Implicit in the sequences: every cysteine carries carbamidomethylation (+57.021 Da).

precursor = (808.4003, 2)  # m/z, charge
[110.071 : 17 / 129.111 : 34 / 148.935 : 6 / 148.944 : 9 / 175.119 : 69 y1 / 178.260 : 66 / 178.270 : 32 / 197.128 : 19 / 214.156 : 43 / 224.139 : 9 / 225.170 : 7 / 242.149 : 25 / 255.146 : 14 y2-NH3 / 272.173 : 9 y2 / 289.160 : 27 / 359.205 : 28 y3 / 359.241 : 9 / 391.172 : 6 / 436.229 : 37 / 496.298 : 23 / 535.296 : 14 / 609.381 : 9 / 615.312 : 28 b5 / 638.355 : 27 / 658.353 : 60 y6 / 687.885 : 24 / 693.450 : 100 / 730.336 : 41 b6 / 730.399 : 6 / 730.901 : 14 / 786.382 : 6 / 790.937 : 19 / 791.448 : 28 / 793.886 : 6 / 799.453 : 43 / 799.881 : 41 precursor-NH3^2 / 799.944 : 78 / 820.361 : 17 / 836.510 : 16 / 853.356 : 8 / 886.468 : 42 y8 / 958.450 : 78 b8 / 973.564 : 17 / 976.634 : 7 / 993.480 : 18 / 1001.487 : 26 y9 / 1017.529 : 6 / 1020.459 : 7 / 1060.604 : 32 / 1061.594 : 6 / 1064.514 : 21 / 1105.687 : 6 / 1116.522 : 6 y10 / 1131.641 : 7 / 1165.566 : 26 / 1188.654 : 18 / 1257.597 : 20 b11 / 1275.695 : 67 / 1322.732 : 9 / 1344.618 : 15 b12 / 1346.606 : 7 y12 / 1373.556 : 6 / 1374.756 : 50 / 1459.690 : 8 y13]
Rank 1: RITEDDIDIGESPR (prob. 0.99)
Mods: none; Molecular formula: C66H110N20O27; Mass error: +0.7 ppm; Cleavages seen: 9 of 13

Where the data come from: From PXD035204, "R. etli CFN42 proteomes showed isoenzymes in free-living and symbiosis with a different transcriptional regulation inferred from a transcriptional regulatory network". Sample source (organism): Rhizobium etli CFN 42. Sample details: strain: CFN42; material: free-living cells; setting: free-living culture; time: 6 h growth; medium: minimal medium with ammonium chloride and succinate. The proteins were cleaved with trypsin. The measurements used LTQ as the mass spectrometer and HCD for fragmentation.